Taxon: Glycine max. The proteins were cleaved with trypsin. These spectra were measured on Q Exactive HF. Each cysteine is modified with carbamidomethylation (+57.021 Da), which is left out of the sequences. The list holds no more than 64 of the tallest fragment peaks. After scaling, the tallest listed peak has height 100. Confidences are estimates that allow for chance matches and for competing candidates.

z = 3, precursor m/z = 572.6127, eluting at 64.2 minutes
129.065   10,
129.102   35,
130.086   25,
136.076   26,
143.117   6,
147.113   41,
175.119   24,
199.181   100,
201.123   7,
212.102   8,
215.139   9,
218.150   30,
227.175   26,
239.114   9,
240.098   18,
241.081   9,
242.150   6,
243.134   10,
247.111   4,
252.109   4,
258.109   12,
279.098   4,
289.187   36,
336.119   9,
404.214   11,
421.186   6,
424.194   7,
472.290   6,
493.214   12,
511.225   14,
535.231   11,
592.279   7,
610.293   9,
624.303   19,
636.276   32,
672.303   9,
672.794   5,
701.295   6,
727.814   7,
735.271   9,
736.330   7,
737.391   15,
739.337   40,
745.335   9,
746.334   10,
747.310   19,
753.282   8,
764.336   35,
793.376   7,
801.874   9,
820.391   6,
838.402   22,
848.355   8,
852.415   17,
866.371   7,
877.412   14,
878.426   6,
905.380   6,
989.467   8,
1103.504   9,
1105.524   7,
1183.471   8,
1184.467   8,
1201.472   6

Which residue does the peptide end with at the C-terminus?
That is lysine (K).

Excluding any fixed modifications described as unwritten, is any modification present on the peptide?
None to report.

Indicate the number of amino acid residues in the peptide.
It contains 15 residues.

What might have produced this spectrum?
LLEQENHDLGYDAAK
Confidence: 0.99

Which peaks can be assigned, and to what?
129.102 -> y1-H2O, 130.086 -> y1-NH3, 136.076 -> Imm-Y, 147.113 -> y1, 199.181 -> a2, 201.123 -> y2-NH3, 215.139 -> int(LE-CO), 218.150 -> y2, 227.175 -> b2, 240.098 -> int(EQ-H2O), 243.134 -> int(LE), 252.109 -> int(NH), 258.109 -> int(EQ), 279.098 -> int(YD), 289.187 -> y3, 336.119 -> int(GYD), 404.214 -> y4, 624.303 -> y6, 672.303 -> y12-NH3 2+, 736.330 -> y13-H2O 2+, 737.391 -> y7, 745.335 -> y13 2+, 801.874 -> y14 2+, 852.415 -> y8, 989.467 -> y9, 1103.504 -> y10
Looks chimeric with: HTGQSVEVIQTNMDR/3 at m/z 572.28, with 175.119 -> y1, 239.114 -> b2, 421.186 -> y3, 424.194 -> b4, 511.225 -> b5, 535.231 -> y4, 610.293 -> b6, 636.276 -> y5, 739.337 -> b7, 764.336 -> y6, 838.402 -> b8, 1105.524 -> y9